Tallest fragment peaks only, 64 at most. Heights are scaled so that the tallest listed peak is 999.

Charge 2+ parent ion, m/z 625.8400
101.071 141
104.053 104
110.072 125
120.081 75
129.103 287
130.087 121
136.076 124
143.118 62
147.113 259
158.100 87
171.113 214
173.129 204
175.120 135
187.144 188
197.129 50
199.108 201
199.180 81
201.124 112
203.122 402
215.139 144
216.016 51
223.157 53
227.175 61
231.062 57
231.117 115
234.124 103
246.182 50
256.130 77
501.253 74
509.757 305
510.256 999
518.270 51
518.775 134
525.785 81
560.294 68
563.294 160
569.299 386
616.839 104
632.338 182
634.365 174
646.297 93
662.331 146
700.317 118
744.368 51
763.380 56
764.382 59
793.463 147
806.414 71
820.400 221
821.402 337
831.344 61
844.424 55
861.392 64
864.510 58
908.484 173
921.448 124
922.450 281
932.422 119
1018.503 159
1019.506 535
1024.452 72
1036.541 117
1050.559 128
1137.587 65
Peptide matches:
* ITQDGNKFTVK (prob. 99%)
Theoretical neutral mass: 1249.6667 Da
Explained intensity: 26%
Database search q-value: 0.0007
Source protein: Fatty acid-binding protein, intestinal (Fabp2, P55050)
Specificity: one end was not made by the enzyme
What each peak is:
y1+ 147.11
y2+ 246.18
y7+ 793.46
y8+ 908.48
y9+ 1036.54
y9++ 518.78
y10+ 1137.59
y10++ 569.30
b2+ 215.14
y1-H2O+ 129.10
y1-NH3+ 130.09
y10-H2O++ 560.29
b2-H2O+ 197.13
a2+ 187.14
precursor-H2O++ 616.84
imm. Q 101.07
imm. F 120.08

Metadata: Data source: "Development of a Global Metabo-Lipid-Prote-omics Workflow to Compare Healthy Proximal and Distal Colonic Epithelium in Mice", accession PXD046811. Sampled organism(s): Mus musculus. Recorded for this sample: genotype: wild type; health: healthy. The protein sample was treated with trypsin for digestion. Fragmentation by HCD; spectra measured on Q Exactive HF-X.